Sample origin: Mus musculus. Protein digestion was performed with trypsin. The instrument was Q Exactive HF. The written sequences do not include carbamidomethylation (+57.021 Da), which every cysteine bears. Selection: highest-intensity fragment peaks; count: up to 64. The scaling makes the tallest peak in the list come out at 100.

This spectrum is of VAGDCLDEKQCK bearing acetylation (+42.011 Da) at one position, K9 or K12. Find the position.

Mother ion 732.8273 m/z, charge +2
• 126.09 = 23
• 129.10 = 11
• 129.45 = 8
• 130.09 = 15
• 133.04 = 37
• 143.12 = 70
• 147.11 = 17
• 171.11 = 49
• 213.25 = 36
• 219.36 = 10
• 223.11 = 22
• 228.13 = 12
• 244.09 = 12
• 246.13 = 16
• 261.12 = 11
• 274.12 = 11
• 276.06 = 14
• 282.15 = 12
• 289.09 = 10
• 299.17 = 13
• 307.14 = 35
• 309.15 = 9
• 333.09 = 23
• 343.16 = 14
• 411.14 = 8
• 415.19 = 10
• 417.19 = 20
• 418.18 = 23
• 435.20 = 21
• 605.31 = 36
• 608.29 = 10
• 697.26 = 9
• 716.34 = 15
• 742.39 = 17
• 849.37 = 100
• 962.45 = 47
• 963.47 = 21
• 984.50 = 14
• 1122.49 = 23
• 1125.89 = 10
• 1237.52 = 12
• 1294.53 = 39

K9 is the site: VAGDCLDEK[Acetyl]QCK. y1 at 147.11, y2 at 307.14 and y3 at 435.20 will fit K9 but will not fit K12.

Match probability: 0.99
Peak identities: 849.37 (y6), 143.12 (a2), 171.11 (b2), 962.45 (y7), 1294.53 (y10), 133.04 (imm. C(cam)), 605.31 (y4), 307.14 (y2), 418.18 (y3-NH3), 126.09 (imm. K(ac)-NH3), 333.09 (GDC internal), 1122.49 (y8), 435.20 (y3), 417.19 (y3-H2O), 147.11 (y1), 246.13 (CL-CO internal), 130.09 (y1-NH3), 716.34 (y5-H2O), 343.16 (b4), 276.06 (DC internal), 299.17 (K[Acetyl]Q internal), 244.09 (AGD internal), 1237.52 (y9), 228.13 (b3), 129.10 (y1-H2O), 274.12 (CL internal), 415.19 (DEK[Acetyl] internal), 289.09 (QC internal)